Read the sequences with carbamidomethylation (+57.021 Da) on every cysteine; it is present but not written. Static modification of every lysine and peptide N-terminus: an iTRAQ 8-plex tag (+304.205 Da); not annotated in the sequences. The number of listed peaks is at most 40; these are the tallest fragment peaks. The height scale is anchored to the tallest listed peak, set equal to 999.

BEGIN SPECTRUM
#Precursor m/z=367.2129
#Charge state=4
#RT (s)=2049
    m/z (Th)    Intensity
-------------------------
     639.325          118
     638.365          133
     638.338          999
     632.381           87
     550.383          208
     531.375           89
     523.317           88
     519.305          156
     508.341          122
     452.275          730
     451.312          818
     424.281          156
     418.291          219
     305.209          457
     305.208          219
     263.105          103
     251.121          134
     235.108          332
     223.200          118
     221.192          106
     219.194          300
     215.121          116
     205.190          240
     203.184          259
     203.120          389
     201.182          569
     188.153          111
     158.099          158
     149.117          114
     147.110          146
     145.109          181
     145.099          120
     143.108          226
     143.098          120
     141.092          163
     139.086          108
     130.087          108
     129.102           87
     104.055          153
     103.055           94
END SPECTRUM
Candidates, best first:
- FADFMVK | 98%
Modifications: only the fixed ones
Chemical formula: C55[13C]14H108N14[15N]2O16S
Precursor mass error: -2.4 ppm
Matched intensity: 39%
Bonds covered: 5 of 6
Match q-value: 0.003
Order taken from the database: F4-M5
Explained peaks: 451.31 is y(1), 550.38 is y(2), 452.28 is b(1), 523.32 is b(2), 638.34 is b(3), 424.28 is a(1), 104.06 is M immonium, 305.21 is cleaved tag

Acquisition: Derived from Felis catus. Sample conditions: time: 7 days post-infection. enzyme=trypsin. Note that the instrument was TripleTOF 5600.